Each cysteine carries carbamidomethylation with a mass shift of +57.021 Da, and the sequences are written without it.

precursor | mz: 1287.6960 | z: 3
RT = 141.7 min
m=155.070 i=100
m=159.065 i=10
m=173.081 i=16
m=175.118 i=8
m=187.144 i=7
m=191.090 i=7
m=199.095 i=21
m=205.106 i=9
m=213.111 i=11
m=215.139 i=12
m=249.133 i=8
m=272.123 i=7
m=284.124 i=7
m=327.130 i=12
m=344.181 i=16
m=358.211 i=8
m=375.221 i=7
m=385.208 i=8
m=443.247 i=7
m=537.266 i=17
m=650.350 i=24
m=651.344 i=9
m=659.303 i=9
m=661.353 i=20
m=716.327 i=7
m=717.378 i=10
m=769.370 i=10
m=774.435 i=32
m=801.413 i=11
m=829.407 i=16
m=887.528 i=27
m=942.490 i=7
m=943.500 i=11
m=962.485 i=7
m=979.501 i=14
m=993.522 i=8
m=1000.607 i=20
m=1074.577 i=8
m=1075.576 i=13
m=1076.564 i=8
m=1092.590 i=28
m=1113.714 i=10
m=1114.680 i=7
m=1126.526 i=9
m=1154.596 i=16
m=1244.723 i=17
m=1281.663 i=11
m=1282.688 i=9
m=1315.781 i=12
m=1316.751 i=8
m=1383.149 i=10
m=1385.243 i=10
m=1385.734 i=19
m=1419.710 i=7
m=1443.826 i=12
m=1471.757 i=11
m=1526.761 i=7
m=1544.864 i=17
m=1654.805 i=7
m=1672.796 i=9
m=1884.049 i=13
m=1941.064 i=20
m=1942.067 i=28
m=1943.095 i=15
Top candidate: TLEVPDNPIIPFIEGDGIGPEITQAMLLIINTAVEK
Conf.: 0.90
Precursor mass error: +3.3 ppm; Bonds covered: 17 of 35; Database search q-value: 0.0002; Protein match: Isocitrate dehydrogenase [NADP] (icd, O67480); Species: Aquifex aeolicus; Neutral mass: 3860.066 Da; Residues the ladder does not order: T1-L2, P5-N7, P8-I9, P11-I18, P20-I22, M26-L27, N31-A33, V34-K36
Peaks accounted for: 375.221: y3 | 661.353: y6 | 774.435: y7 | 887.528: y8 | 1000.607: y9 | 1244.723: y11 | 1315.781: y12 | 1443.826: y13 | 1544.864: y14 | 1884.049: y17 | 1941.064: y18 | 1385.243: y26 2+ | 215.139: b2 | 344.181: b3 | 443.247: b4 | 769.370: b7 | 979.501: b9 | 1092.590: b10 | 962.485: b9-NH3 | 1074.577: b10-H2O | 1075.576: b10-NH3 | 187.144: a2 | 1281.663: parent-H2O 3+ | 284.124: int. GPE | 327.130: int. PDN | 358.211: int. IPF | 537.266: int. PDNPI | 650.350: int. PDNPII | 659.303: int. PFIEGD | 1385.734: y26 2+ M+1 | 1942.067: y18 M+1

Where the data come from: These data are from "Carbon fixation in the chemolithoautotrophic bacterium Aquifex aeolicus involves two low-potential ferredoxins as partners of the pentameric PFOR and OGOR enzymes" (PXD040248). The sample material stems from Aquifex aeolicus. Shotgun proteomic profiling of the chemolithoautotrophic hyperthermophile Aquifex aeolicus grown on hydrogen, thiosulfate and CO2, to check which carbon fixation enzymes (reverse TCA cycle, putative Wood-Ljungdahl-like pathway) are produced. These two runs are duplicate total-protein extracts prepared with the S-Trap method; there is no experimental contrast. Sample conditions: strain: VF5; material: cells; medium: SME mineral medium with thiosulfate under H2/CO2; time: late exponential phase; extract: total protein extract (5% SDS), S-Trap digestion. Enzyme: trypsin. Mass spectrometer Q Exactive, fragmentation HCD.